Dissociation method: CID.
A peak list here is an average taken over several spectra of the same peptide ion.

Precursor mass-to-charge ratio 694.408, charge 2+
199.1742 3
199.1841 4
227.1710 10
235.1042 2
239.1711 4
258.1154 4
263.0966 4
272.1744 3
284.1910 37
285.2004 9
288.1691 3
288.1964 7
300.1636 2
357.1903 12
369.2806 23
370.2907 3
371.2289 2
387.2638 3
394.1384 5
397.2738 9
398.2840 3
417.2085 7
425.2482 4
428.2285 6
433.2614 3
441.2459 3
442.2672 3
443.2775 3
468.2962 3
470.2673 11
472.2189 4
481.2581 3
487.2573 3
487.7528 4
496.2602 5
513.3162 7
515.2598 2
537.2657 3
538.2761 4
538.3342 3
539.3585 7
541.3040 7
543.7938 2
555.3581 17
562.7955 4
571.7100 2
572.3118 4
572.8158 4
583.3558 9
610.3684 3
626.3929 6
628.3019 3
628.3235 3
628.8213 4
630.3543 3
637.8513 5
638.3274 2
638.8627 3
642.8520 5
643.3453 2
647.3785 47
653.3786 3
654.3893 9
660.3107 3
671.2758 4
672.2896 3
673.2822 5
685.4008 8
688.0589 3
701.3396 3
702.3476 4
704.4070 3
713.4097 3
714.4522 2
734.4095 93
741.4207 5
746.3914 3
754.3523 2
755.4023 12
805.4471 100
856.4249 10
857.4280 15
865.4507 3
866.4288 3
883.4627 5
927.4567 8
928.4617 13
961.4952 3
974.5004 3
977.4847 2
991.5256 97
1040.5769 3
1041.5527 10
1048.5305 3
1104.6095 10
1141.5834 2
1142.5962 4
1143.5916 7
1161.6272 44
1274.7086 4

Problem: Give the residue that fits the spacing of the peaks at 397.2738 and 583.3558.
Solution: A gap of 186.0820 fits tryptophan (W), residue mass 186.0793.

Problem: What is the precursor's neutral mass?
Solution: That works out to 1386.801 Da: (m/z − 1.00728) × 2.

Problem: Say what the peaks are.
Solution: 288.1964 = y2+, 387.2638 = y3+, 647.3785 = y5+, 734.4095 = y6+, 805.4471 = y7+, 991.5256 = y8+, 496.2602 = y8++, 1104.6095 = y9+, 1161.6272 = y10+, 1274.7086 = y11+, 637.8513 = y11++, 227.1710 = b2+, 284.1910 = b3+, 397.2738 = b4+, 583.3558 = b5+, 654.3893 = b6+, 741.4207 = b7+, 630.3543 = y5-NH3+, 974.5004 = y8-NH3+, 487.2573 = y8-H2O++, 487.7528 = y8-NH3++, 543.7938 = y9-H2O++, 1143.5916 = y10-H2O+, 572.3118 = y10-H2O++, 572.8158 = y10-NH3++, 199.1841 = a2+, 369.2806 = a4+, 555.3581 = a5+, 626.3929 = a6+, 685.4008 = precursor-H2O++, 258.1154 = internal-WA, 272.1744 = internal-LW-CO, 300.1636 = internal-LW, 357.1903 = internal-GLW, 428.2285 = internal-GLWA, 470.2673 = internal-LGLW, 370.2907 = a4+ 13C, 398.2840 = b4+ 13C

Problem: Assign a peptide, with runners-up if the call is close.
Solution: LLGLWASPYVLR (confidence 0.99)

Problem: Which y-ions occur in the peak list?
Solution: y2, y3, y5, y6, y7, y8, y9, y10 and y11.